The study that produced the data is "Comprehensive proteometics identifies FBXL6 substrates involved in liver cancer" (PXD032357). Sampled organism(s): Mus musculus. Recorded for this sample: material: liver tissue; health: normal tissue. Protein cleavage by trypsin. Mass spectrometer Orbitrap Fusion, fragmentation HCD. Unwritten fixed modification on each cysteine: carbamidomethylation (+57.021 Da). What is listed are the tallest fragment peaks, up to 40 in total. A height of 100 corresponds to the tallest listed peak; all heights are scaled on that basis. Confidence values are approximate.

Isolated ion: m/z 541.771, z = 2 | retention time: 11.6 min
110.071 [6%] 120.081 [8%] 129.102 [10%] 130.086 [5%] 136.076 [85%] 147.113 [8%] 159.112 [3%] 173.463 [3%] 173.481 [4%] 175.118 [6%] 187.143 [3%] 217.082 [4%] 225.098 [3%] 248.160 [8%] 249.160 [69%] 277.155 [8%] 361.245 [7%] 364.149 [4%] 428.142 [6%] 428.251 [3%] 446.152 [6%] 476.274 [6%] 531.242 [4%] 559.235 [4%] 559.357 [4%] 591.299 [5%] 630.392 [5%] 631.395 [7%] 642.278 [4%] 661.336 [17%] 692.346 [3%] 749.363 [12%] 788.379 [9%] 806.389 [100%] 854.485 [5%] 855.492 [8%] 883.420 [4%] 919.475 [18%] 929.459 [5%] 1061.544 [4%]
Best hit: YLGGTDDLTK (0.99)
Elemental formula: C47H75N11O18 | Calculated mass: 1081.5292 Da | Bonds covered: 9 of 9 | Source protein: Carboxylesterase 1D (Ces1d, Q8VCT4) | Residues: 401-410 | Organism: Mus musculus | Observed mass: 1081.527 Da
Fragment matches:
129.102,y1-18
130.086,y1-17
136.076,Y immonium
147.113,y1
217.082,int(TD)
248.160,y2
249.160,a2
277.155,b2
361.245,y3
476.274,y4
591.299,y5
692.346,y6
749.363,y7
788.379,y8-18
806.389,y8
919.475,y9